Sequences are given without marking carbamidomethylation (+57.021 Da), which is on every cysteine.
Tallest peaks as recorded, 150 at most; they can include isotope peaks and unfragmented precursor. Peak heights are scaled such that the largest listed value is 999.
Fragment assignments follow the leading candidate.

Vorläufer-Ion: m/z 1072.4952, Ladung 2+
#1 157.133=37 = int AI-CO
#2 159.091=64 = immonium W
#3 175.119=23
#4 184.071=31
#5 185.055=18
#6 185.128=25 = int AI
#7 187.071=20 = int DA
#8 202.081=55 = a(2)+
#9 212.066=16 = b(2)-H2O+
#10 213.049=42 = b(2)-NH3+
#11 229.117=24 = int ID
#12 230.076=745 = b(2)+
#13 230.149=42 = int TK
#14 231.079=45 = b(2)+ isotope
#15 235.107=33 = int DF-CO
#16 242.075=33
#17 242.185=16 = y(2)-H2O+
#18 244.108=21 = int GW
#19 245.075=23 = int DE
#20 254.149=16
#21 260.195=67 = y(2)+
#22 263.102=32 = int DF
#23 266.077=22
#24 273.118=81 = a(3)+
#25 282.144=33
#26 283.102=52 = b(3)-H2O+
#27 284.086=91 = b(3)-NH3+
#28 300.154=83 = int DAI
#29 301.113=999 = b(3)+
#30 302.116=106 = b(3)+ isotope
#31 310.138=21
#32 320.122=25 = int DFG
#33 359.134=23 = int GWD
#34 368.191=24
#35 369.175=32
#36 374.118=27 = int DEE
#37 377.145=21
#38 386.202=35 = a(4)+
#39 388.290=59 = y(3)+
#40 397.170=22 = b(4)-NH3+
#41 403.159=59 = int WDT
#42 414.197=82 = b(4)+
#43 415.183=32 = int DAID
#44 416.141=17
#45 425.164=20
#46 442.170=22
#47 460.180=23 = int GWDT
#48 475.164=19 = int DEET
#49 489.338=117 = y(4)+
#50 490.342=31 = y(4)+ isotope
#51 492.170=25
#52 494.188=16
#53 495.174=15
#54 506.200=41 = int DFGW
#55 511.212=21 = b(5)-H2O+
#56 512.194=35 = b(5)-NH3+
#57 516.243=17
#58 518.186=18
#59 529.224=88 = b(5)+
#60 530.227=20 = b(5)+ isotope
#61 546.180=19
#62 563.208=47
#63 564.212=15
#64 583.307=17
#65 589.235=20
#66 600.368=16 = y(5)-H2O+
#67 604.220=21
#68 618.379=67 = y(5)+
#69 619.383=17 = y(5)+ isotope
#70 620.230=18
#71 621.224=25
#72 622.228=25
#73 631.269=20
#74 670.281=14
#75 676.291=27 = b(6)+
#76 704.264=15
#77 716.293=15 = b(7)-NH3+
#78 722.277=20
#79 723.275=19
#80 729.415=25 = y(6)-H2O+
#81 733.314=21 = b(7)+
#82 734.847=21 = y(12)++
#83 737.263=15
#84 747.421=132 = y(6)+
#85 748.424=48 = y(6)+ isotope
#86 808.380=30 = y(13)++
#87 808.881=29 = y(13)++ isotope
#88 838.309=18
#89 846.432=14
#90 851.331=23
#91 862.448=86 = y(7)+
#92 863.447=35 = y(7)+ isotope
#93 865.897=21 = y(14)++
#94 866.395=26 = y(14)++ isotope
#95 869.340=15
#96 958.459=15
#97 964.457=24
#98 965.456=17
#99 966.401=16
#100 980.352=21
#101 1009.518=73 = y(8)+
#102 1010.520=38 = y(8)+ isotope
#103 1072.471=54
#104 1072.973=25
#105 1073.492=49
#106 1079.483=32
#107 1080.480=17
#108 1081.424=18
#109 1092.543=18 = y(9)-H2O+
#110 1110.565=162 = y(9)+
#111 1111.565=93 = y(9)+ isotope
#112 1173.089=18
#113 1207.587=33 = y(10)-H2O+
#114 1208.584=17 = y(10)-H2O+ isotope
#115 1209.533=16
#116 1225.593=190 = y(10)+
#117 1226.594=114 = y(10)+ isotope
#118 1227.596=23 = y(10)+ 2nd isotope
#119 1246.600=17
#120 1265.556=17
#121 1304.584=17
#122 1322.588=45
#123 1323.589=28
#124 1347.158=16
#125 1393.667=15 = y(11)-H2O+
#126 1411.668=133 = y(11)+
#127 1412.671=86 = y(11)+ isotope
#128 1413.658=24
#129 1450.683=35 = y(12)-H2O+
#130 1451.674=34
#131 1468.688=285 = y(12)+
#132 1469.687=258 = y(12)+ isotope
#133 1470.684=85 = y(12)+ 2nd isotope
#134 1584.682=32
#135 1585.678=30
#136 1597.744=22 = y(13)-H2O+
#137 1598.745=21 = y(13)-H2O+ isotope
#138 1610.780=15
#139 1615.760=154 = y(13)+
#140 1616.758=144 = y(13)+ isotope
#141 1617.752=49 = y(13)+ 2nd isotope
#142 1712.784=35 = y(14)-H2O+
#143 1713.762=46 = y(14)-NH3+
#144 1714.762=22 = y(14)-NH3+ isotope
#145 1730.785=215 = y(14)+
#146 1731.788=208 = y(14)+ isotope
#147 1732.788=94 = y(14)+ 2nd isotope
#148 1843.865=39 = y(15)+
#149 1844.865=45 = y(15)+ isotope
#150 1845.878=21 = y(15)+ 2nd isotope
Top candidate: NDAIDFGWDTFDEETKLK
Estimated confidence: 0.99
Could also be: none in contention
Modified residues: none
Elemental formula: C96H138N22O34
Monoisotopic mass: 2142.9746 Da
Bond coverage: 15 of 17
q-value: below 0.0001
From protein: Uncharacterized protein (PTTT1_LOCUS15334, A0A8J9T9Z0)
Protein positions: 106-123
Organism: Phaeodactylum tricornutum
Neutral mass: 2142.976 Da
Residues whose order the peaks leave open: N1-D2, L17-K18

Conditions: The origin of the sample is Phaeodactylum tricornutum. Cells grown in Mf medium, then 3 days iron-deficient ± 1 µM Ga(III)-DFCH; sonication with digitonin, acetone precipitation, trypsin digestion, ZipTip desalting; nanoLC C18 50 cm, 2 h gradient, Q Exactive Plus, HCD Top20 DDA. Experimental condition: material: cells. The digesting enzyme was trypsin. The instrument in this experiment was Q Exactive Plus.